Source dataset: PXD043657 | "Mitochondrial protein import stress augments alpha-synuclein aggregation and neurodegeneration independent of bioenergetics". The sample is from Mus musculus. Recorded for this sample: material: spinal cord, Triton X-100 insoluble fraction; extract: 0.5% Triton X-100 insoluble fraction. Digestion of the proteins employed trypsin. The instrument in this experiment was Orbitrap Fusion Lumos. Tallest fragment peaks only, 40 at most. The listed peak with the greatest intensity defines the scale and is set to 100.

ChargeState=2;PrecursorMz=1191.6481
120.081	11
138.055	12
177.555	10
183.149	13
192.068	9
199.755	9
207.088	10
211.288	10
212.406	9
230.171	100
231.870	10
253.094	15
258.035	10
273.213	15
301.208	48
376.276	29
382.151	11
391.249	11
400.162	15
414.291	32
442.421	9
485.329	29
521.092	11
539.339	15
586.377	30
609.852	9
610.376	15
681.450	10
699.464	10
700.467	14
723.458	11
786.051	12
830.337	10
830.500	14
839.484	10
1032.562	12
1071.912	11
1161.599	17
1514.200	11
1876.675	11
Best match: [+229.1629]-AIATLMSDEVFHDIAYK[+229.1629] [high, 99%]
Molecular formula: C103[13C]8H174N22[15N]2O31S
Monoisotopic mass: 2381.2707 Da
Bonds covered: 12 of 16
Measured neutral mass: 2381.282 Da
Stretches of unproven order: S7-D8, V10-D13
Assignments: y1 at 376.276, y2 at 539.339, y3 at 610.376, y4 at 723.458, b1 at 301.208, b2 at 414.291, b3 at 485.329, b4 at 586.377, b5 at 699.464, b6 at 830.500, b8 at 1032.562, b9 at 1161.599, b5-H2O at 681.450, a1 at 273.213, internal HD at 253.094, internal FHD at 400.162, imm(F) at 120.081, whole tag at 230.171